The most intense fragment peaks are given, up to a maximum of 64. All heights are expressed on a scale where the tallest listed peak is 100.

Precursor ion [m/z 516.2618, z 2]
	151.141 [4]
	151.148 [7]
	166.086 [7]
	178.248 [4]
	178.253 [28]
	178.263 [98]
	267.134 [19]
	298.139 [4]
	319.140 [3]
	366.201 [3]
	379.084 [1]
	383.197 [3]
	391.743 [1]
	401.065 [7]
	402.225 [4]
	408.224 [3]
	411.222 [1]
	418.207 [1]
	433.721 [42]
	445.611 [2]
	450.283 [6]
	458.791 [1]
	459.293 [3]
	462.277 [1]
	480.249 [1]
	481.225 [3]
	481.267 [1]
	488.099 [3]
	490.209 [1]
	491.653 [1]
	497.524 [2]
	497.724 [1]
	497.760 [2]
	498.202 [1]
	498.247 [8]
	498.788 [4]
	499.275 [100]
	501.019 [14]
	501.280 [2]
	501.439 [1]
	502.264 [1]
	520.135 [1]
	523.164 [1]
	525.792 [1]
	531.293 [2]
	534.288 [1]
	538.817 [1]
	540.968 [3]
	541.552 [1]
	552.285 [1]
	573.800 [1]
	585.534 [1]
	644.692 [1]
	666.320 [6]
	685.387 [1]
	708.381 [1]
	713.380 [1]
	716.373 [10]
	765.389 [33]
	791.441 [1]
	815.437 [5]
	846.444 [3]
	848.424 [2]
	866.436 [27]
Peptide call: SVEHVNVTF (0.95)
Formula: C46H70N12O15; Calculated mass: 1030.5084 Da; Share of listed intensity explained: 31%; Bond coverage: 5 of 8; Protein match: Tudor domain-containing protein 6 (TDRD6, O60522); Location: 843-851; Residues whose order the peaks leave open: S1-E3, H4-V5
Peak labels: 433.721 is b8 2+, 765.389 is b7, 866.436 is b8, 267.134 is y2, 716.373 is y6, 166.086 is y1, 666.320 is b6, 298.139 is b3-H2O, 383.197 is b7 2+, 366.201 is y3, 848.424 is b8-H2O, 480.249 is y4
Apparently also in the isolation window: DTVGQIVHY/2 at m/z 516.26, with 319.140 is y2, 418.207 is y3, 531.293 is y4, 713.380 is b7, 815.437 is y7

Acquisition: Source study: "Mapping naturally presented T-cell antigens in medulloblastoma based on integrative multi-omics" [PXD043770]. The sample originates from Homo sapiens. The sample: material: brain tumor tissue; clinical group: medulloblastoma; extract: HLA class I immunoprecipitation (W6/32). The peptides under study were measured in the absence of a protease digestion step. Mass spectrometer: Orbitrap Fusion Lumos. Fragmentation method: CID.